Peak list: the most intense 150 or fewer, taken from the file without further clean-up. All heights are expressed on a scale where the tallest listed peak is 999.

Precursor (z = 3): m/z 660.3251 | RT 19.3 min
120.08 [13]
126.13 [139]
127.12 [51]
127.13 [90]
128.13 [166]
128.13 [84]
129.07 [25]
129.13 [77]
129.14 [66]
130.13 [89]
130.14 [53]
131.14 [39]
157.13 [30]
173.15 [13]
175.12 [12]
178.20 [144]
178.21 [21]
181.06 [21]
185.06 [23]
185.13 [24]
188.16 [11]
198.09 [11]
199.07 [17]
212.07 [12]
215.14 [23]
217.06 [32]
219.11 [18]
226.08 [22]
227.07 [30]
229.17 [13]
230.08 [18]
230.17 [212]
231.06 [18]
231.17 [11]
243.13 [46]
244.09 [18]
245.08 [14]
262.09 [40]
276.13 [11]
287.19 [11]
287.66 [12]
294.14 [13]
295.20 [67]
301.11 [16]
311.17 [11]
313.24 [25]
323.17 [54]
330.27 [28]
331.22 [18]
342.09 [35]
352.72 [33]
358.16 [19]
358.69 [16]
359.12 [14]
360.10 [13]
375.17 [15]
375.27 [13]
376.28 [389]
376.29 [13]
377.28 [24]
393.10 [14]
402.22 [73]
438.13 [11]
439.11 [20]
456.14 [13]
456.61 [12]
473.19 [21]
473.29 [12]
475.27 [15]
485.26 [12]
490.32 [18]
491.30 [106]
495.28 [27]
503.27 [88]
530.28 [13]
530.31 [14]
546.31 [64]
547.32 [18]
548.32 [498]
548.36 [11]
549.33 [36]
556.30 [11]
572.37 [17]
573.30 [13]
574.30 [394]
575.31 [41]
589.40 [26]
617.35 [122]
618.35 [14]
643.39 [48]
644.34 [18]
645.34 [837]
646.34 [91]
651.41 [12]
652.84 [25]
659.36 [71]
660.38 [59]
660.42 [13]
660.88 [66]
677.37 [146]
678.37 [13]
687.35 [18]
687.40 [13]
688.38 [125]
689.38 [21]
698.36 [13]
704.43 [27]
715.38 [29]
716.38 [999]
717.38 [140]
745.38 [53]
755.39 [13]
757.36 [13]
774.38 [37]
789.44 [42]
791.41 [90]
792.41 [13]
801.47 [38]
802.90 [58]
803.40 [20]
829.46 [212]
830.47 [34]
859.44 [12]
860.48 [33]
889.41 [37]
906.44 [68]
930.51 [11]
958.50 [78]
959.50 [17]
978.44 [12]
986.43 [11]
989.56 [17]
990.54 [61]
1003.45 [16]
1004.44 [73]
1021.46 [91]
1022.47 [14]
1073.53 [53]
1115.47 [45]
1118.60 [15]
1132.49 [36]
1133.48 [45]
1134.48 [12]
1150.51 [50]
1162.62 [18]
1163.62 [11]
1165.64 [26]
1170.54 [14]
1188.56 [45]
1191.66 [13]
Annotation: 126.13: tag reporter, 127.12: tag reporter, 127.13: tag reporter, 128.13: tag reporter, 128.13: tag reporter, 129.13: tag reporter, 129.14: tag reporter, 130.13: tag reporter, 130.14: tag reporter, 131.14: tag reporter, 157.13: int(AL-CO), 185.13: int(AL), 215.14: int(LE-CO), 226.08: int(NE-H2O), 227.07: int(ED-H2O), 230.08: int(DN), 230.17: intact tag, 231.06: int(DD), 231.17: intact tag isotope, 243.13: int(LE), 244.09: int(NE), 245.08: int(ED), 287.19: b1, 301.11: int(NEG), 342.09: int(EDD-H2O), 358.16: int(LED), 359.12: int(DNE), 360.10: int(EDD), 376.28: y1, 377.28: y1 isotope, 402.22: b2, 473.19: int(LEDD), 473.29: y2-H2O, 475.27: a3, 485.26: b3-H2O, 491.30: y2, 503.27: b3, 530.31: y3-H2O, 546.31: a4, 548.32: y3, 549.33: y3 isotope, 556.30: b4-H2O, 574.30: b4, 575.31: b4 isotope, 617.35: a5, 618.35: a5 isotope, 645.34: b5, 646.34: b5 isotope, 659.36: y4-H2O, 677.37: y4, 678.37: y4 isotope, 688.38: a6, 689.38: a6 isotope, 698.36: b6-H2O, 716.38: b6, 717.38: b6 isotope, 774.38: y5-NH3, 791.41: y5, 792.41: y5 isotope, 801.47: a7, 829.46: b7, 830.47: b7 isotope, 889.41: y6-NH3, 906.44: y6, 930.51: a8, 958.50: b8, 959.50: b8 isotope, 1003.45: y7-H2O, 1004.44: y7-NH3, 1021.46: y7, 1022.47: y7 isotope, 1073.53: b9, 1132.49: y8-H2O, 1133.48: y8-NH3, 1134.48: y8-NH3 isotope, 1150.51: y8, 1170.54: b10-H2O, 1188.56: b10
Sequence: (+229.16)-GDTAAALEDDNEGDK(+229.16)
Certainty: confident, 99%
Modified residues: a TMT 6/10/11-plex tag on the N-terminus and a TMT 6/10/11-plex tag on K15; Share of listed intensity explained: 80%; Bonds covered: 14 of 14; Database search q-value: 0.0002; Protein match: Eukaryotic translation initiation factor 5B (Eif5b, Q05D44); Protein's organism: Mus musculus; Measured neutral mass: 1977.953 Da; Residues whose order the peaks leave open: none

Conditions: Origin (species): Mus musculus. Recorded for this sample: run type: fraction series; material: liver; genotype: Hlcs floxed; time: 24 h fasted; tmt mix: eGFP-injected control and iCre-injected Hlcs liver knockout; fraction: 1. Proteins were digested with trypsin. Instrument and fragmentation method: Orbitrap Fusion Lumos, HCD.